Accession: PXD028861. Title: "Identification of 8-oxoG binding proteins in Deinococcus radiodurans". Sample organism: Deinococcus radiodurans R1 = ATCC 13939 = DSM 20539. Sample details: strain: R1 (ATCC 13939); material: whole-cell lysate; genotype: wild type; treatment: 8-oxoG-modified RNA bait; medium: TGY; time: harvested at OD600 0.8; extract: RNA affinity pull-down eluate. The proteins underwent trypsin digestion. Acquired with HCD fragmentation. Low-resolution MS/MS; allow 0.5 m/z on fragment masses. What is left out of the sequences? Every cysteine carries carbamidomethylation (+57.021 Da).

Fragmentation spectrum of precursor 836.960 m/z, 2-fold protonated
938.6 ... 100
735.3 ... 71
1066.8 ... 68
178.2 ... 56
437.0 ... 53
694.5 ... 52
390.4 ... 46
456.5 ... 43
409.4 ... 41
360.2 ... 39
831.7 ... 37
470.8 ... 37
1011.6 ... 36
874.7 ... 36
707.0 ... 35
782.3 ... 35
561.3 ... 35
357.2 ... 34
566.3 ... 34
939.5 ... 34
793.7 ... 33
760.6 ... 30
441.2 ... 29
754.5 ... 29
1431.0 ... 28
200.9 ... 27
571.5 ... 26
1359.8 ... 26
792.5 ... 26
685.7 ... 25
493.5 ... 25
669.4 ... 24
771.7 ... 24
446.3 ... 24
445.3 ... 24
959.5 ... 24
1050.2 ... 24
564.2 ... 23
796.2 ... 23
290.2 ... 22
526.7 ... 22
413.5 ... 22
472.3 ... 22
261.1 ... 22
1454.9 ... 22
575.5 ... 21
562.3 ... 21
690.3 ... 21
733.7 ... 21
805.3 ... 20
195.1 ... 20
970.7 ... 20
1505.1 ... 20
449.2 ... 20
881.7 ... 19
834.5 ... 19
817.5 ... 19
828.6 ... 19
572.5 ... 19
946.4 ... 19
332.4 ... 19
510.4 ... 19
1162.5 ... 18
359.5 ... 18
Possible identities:
#1 ELGLGHQGPVPTGGVVR (0.99)
PTMs: none
Chemical formula: C73H121N23O22
Explained intensity: 23%
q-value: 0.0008
Protein match: Ribosomal protein S2-related protein (DR_2241, Q9RS86)
Measured neutral mass: 1671.905 Da
Residues whose order the peaks leave open: E1-L2, G3-L4, G5-H6, P9-V10, P11-R17
Ion assignments: 413.5 b4+ | 571.5 y6-NH3+ | 685.7 y7+ | 735.3 b7+ | 792.5 b8+ | 881.7 y9+ | 938.6 y10+ | 939.5 y10+ M+1 | 970.7 b10-H2O+ | 1066.8 y11+ | 1431.0 y15+